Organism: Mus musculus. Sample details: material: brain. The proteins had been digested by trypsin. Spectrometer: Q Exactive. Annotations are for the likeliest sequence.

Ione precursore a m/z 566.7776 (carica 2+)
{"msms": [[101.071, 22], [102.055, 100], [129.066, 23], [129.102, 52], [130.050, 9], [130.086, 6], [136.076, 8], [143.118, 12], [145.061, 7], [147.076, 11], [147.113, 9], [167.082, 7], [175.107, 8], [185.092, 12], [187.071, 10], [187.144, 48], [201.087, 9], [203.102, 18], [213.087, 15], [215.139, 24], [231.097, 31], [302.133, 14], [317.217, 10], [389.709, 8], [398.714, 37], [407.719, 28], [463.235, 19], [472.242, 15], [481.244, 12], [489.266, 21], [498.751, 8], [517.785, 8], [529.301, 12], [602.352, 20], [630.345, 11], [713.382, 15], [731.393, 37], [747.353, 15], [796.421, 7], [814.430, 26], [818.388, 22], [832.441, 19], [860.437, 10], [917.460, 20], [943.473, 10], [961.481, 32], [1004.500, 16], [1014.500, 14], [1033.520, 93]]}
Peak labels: 147.113 -> y1 +K, 317.217 -> y3 +LG, 489.266 -> y5 +GD, 602.352 -> y6 +L, 731.393 -> y7 +E, 860.437 -> y8 +E, 917.460 -> y9 +G, 1004.500 -> y10 +S, 129.066 -> b2 +GA, 129.102 -> y1-H2O, 130.086 -> y1-NH3, 472.242 -> y5-NH3, 713.382 -> y7-H2O, 101.071 -> a2, 102.055 -> imm(E)
Candidates, best first:
1. GASGEELGDLGK - 99%
PTMs: none | Formula: C46H77N13O20 | Monoisotopic mass: 1131.5408 Da | Error: -0.1 ppm | Bond coverage: 8 of 11 | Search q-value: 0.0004 | Protein match: Delayed-rectifier potassium channel regulatory subunit KCNS1 (Kcns1, O35173) | Residues whose order the peaks leave open: G1-A2, G8-D9, L10-G11